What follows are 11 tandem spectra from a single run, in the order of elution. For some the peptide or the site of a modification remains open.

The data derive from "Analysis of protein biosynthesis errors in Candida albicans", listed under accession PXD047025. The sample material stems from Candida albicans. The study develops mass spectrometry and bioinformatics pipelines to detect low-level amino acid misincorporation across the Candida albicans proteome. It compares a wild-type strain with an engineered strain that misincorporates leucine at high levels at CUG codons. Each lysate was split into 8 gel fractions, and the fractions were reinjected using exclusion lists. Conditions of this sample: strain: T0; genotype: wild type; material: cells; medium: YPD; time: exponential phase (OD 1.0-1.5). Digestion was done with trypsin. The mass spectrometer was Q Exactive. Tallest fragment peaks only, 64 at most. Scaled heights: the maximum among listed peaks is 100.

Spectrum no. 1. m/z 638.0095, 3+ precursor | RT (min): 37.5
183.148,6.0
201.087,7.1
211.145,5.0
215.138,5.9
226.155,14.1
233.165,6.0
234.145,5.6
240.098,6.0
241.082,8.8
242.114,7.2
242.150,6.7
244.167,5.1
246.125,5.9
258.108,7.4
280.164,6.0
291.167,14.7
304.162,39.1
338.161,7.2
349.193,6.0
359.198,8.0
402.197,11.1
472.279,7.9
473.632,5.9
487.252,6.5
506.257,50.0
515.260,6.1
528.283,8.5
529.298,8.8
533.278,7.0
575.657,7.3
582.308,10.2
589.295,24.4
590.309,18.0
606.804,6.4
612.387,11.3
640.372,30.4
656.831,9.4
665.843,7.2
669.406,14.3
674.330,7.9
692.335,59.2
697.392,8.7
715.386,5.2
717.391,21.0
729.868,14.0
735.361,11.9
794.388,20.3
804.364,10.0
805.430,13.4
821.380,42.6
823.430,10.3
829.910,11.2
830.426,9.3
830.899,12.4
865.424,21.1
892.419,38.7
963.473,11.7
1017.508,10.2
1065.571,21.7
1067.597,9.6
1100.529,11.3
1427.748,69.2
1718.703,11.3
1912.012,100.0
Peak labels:
- 304.162: y2 +ER
- 589.295: y5 +GID
- 717.391: y6 +K
- 359.198: y6^2
- 665.843: y12^2
- 1427.748: y13 +P
- 506.257: b10^2
- 242.114: b3-18
- 1912.012: p
Peptide candidates:
- STAPKPSLNDAIKGIDER (prob. 0.90)
Calculated mass: 1911.0062 Da | Mass error: +0.3 ppm | Backbone bonds with an ion: 6 of 17 | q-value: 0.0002
Looks chimeric with: KKQEAMDKLEQEEAAEWSQGSK (4+), giving y2 234.145, y3 291.167, y6 692.335, y7 821.380, y8 892.419

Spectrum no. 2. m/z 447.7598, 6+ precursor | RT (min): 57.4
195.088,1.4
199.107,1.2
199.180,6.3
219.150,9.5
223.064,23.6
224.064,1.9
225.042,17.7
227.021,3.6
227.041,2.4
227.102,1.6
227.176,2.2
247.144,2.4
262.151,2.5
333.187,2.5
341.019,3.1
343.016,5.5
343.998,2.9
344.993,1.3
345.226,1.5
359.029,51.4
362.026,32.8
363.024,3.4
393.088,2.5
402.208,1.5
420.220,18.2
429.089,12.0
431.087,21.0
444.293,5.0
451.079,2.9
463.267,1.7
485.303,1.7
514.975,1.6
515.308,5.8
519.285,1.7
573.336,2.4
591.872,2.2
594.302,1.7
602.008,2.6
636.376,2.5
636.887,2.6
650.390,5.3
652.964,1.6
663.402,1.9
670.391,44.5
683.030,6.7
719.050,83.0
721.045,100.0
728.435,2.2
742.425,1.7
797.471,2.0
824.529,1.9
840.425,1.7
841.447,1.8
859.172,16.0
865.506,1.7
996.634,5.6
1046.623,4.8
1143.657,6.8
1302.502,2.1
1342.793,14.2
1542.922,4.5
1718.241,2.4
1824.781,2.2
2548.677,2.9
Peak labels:
- 262.151: y2 +SR
- 333.187: y3 +A
- 420.220: y4 +S
- 519.285: y5 +V
- 515.308: y9^2
- 1143.657: y10 +N
- 636.376: y11^2 +K
- 1342.793: y12 +A
- 728.435: y13^2 +I
- 1542.922: y14 +S
- 514.975: y14^3
- 247.144: b2 +FV
- 840.425: b8
- 402.208: y4-18
- 742.425: y7-18
- 219.150: a2
Peptide candidates:
- FVGHKGDVLSVSIAKNLRQIVSASR (prob. 0.90)
Calculated mass: 2680.5137 Da | Mass error: +0.5 ppm | Backbone bonds with an ion: 12 of 24 | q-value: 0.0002

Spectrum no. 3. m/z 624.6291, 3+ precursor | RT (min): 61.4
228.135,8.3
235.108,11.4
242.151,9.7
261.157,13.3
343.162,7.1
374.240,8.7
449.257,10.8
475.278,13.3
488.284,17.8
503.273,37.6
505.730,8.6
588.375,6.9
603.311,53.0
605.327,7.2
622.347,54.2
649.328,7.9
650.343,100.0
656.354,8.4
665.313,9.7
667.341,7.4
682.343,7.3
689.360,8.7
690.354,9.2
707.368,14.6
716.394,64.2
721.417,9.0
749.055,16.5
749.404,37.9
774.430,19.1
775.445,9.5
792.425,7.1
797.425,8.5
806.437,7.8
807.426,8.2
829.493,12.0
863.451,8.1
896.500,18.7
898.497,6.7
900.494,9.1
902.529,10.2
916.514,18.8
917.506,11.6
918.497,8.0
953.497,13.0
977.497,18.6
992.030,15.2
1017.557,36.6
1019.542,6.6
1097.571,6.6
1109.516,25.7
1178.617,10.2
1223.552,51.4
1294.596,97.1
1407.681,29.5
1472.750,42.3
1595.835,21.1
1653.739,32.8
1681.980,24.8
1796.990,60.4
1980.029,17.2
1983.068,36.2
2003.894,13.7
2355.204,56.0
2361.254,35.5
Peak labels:
- 649.328: y6
- 707.368: b6
- 505.730: b9^2 +GDM
- 1109.516: b10 +V
- 1223.552: b11 +N
- 1294.596: b12 +A
- 1407.681: b13 +I
- 1653.739: b15 +MD
- 689.360: b6-18
Peptide candidates:
- ALRNHDGDMVNAIMDLS (prob. 0.90)
Calculated mass: 1870.8666 Da | Mass error: -0.6 ppm | Backbone bonds with an ion: 7 of 16 | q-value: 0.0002

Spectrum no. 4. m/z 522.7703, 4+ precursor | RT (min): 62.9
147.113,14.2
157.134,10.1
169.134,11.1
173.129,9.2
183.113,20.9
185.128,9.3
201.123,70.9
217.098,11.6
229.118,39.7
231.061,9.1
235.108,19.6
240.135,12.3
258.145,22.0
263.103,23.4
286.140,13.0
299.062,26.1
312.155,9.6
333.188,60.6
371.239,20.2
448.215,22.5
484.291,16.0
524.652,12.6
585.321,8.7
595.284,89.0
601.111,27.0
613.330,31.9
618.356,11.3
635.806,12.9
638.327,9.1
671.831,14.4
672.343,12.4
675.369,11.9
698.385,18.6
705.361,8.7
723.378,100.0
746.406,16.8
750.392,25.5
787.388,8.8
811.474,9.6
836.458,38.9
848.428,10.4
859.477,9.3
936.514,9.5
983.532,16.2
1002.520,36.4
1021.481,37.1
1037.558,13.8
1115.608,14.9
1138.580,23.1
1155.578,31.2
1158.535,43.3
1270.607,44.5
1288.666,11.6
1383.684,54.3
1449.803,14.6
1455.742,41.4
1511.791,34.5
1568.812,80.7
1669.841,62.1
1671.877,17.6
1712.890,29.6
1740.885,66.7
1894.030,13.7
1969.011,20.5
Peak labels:
- 147.113: y1 +K
- 1021.481: y10
- 1158.535: y11 +H
- 671.831: y13^2 +AL
- 1455.742: y14 +L
- 1568.812: y15 +L
- 1712.890: y17 +GS
- 263.103: b2 +FD
- 746.406: b7
- 848.428: y17-17^2
- 235.108: a2
Peptide candidates:
- FDLGSLLALHGEGSTEEKGK (prob. 0.90)
Calculated mass: 2087.0535 Da | Mass error: -0.7 ppm | Backbone bonds with an ion: 8 of 19 | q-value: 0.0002

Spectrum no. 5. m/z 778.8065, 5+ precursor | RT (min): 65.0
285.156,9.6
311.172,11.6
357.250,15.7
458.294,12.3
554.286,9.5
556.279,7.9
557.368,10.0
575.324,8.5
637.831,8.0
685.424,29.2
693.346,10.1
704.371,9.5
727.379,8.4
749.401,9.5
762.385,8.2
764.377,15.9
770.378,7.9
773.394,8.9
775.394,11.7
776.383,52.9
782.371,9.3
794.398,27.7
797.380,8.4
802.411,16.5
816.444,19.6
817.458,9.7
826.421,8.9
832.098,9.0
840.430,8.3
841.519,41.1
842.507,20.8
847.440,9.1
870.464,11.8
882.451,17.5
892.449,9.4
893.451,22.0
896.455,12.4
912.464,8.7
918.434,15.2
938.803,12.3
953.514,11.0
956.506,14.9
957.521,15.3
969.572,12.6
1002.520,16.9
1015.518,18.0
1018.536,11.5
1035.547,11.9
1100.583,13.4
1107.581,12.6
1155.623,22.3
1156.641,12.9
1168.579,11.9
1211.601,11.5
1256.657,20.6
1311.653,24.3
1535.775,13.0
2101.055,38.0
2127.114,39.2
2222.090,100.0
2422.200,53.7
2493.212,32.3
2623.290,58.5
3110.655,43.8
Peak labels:
- 357.250: y3 +LPK
- 458.294: y4 +T
- 557.368: y5 +V
- 685.424: y6 +Q
- 841.519: y8 +GV
- 969.572: y9 +Q
- 1155.623: y11 +GE
- 1002.520: b9
- 816.444: b14^2
- 2222.090: b19
- 2422.200: b21 +IS
- 1211.601: b21^2
- 2493.212: b22 +A
- 1311.653: b23^2 +E
- 912.464: b24^3 +I
- 285.156: b3-18
- 775.394: p-17^5
- 311.172: int(PVN)
Peptide candidates:
- KSSTFHSNLKFEKPVNFDDISAEIGEQGVQVTLPK (prob. 0.90)
Calculated mass: 3888.9898 Da | Mass error: +1.6 ppm | Backbone bonds with an ion: 13 of 34 | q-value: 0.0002

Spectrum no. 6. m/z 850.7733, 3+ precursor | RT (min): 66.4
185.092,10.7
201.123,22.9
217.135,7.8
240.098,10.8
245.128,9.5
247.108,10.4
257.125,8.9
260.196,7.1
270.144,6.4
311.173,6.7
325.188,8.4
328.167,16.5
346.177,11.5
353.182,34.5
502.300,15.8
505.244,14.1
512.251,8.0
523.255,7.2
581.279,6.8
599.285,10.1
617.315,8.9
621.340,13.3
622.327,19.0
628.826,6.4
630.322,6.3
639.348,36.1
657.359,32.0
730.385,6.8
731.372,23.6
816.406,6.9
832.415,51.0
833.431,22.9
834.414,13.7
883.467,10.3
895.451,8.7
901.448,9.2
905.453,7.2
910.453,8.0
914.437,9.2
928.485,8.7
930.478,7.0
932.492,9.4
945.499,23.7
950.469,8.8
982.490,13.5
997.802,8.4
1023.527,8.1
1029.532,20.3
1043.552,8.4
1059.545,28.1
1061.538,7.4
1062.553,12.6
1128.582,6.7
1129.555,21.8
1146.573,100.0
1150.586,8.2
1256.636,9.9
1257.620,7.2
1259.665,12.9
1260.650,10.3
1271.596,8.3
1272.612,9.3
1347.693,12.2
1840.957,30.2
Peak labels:
- 260.196: y2 +IK
- 502.300: y4 +NQ
- 617.315: y5 +D
- 731.372: y6 +N
- 832.415: y7 +T
- 945.499: y8 +I
- 1059.545: y9 +N
- 1146.573: y10 +S
- 1259.665: y11 +I
- 630.322: y11^2
- 257.125: b2 +QQ
- 657.359: b6
- 928.485: y8-17
- 1128.582: y10-18
- 1129.555: y10-17
- 816.406: y15-18^2
- 240.098: b2-17
- 353.182: b3-17
- 639.348: b6-18
- 883.467: b8-18
- 201.123: int(LS)
- 217.135: int(PF-28)
- 245.128: int(PF)
- 328.167: int(PFT-18)
- 346.177: int(PFT)
Peptide candidates:
- QQLSTVPFTTTSISNITNDNQIK (prob. 0.99)
Calculated mass: 2549.2973 Da | Mass error: +0.3 ppm | Backbone bonds with an ion: 11 of 22 | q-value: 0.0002

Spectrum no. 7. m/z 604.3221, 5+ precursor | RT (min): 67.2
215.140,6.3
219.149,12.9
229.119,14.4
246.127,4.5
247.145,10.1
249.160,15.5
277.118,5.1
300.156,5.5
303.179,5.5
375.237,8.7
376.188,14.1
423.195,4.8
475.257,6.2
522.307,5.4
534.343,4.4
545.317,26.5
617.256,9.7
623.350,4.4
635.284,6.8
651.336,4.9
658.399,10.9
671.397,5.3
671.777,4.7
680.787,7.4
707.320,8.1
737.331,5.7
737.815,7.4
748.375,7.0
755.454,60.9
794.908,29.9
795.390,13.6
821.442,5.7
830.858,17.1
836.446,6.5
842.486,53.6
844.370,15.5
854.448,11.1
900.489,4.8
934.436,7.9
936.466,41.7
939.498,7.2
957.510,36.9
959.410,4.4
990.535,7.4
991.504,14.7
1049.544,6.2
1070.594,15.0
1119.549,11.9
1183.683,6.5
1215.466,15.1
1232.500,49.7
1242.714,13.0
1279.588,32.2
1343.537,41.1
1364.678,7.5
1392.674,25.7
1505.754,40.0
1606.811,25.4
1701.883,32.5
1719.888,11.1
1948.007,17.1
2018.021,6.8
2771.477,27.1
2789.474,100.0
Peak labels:
- 303.179: y3 +AGR
- 545.317: y5 +NK
- 658.399: y6 +I
- 755.454: y7 +P
- 842.486: y8 +S
- 957.510: y9 +D
- 1070.594: y10 +L
- 1183.683: y11 +L
- 2789.474: y25
- 229.119: b2 +DI
- 300.156: b3 +A
- 1948.007: b17
- 939.498: y9-18
- 2771.477: y25-18
Peptide candidates:
- DIAEARPDITHQC[Carbamidomethyl]LLTLLDSPINKAGR (prob. 0.90)
Calculated mass: 3016.5764 Da | Mass error: -0.8 ppm | Backbone bonds with an ion: 10 of 26 | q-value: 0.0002

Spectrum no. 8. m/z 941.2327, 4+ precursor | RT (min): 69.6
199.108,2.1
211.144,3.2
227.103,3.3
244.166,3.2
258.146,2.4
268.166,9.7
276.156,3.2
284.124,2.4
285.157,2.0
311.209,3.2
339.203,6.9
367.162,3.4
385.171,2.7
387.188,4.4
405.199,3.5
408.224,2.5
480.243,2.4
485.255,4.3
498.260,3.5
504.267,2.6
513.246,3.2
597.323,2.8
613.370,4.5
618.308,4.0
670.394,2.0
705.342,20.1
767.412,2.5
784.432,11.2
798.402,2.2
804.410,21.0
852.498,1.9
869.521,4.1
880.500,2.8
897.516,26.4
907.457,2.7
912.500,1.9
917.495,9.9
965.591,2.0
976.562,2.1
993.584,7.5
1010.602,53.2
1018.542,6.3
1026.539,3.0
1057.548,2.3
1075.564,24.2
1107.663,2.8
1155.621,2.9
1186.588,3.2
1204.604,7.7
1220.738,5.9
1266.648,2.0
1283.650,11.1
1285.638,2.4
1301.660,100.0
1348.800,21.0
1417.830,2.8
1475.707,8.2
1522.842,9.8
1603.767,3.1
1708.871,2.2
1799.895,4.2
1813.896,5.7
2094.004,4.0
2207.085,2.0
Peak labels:
- 244.166: y2 +PK
- 1155.621: y11
- 2094.004: b18
- 2207.085: b19 +I
- 1799.895: b33-17^2
Peptide candidates:
- SSTFHSNLKFEKPVNFDDISAEIGEQGVQVTLPK (prob. 0.60)
- other (prob. 0.40)

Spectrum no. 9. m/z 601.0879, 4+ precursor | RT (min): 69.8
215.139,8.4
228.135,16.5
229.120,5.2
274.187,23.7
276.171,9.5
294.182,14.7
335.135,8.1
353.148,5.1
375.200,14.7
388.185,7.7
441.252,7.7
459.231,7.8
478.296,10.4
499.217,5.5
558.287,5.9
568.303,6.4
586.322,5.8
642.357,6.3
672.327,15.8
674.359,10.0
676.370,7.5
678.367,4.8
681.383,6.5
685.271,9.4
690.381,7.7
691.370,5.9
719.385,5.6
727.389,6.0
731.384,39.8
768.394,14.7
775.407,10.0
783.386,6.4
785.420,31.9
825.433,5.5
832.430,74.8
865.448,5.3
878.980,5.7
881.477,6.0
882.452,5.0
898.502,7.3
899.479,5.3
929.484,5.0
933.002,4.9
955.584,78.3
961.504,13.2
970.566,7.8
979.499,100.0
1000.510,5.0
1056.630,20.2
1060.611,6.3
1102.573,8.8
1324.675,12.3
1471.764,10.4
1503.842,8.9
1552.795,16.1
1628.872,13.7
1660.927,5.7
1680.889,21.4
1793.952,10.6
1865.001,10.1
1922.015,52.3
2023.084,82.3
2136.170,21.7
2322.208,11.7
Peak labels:
- 955.584: y8
- 478.296: y8^2
- 1056.630: y9 +T
- 1503.842: y13
- 558.287: b5
- 672.327: b6 +N
- 785.420: b7 +L
- 898.502: b8 +I
- 768.394: b7-17
- 881.477: b8-17
- 335.135: int(YGN)
- 681.383: int(PEDILL)
Peptide candidates:
- DNTKVNLIYGNLTPEDILLKK (prob. 0.90)
Calculated mass: 2400.3264 Da | Mass error: -1.6 ppm | Backbone bonds with an ion: 6 of 20 | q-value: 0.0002

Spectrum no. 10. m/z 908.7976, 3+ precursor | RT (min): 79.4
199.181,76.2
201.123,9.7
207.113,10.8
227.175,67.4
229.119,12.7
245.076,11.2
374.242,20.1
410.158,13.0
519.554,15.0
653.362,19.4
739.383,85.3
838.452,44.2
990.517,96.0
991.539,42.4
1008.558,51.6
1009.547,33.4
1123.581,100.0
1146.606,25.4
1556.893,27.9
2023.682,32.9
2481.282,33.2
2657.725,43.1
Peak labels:
- 374.242: y3 +NLK
- 739.383: y6 +SFM
- 838.452: y7 +V
- 1008.558: y9 +GL
- 1123.581: y10 +D
- 227.175: b2 +II
- 991.539: y9-17
- 199.181: a2
- 201.123: int(ID-28)
- 229.119: int(ID)
- 245.076: int(ED)
Peptide candidates:
- IIIGGNSDKTSTEDGIDGLVSFMNLK (prob. 0.60)
- other (prob. 0.40)

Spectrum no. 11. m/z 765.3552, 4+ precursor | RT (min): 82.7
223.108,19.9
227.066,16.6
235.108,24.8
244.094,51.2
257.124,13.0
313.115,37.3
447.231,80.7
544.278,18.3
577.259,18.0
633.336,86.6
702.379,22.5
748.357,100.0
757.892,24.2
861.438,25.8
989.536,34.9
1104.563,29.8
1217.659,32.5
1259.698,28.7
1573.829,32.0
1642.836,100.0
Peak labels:
- 447.231: y4
- 633.336: y6 +SV
- 748.357: y7 +D
- 861.438: y8 +L
- 989.536: y9 +K
- 1104.563: y10 +D
- 1217.659: y11 +L
- 702.379: y12^2 +W
- 244.094: b2 +DQ
- 577.259: b5 +SFV
- 544.278: y10-17^2
- 757.892: y13-17^2
- 1642.836: y14-17
- 227.066: b2-17
- 313.115: b3-18
- 235.108: int(SF)
- 257.124: int(QQ)
Peptide candidates:
- DQSFVSYDDENVQQWLDKLDSVSNAR (prob. 0.90)
Calculated mass: 3057.3952 Da | Mass error: -1.1 ppm | Backbone bonds with an ion: 10 of 25 | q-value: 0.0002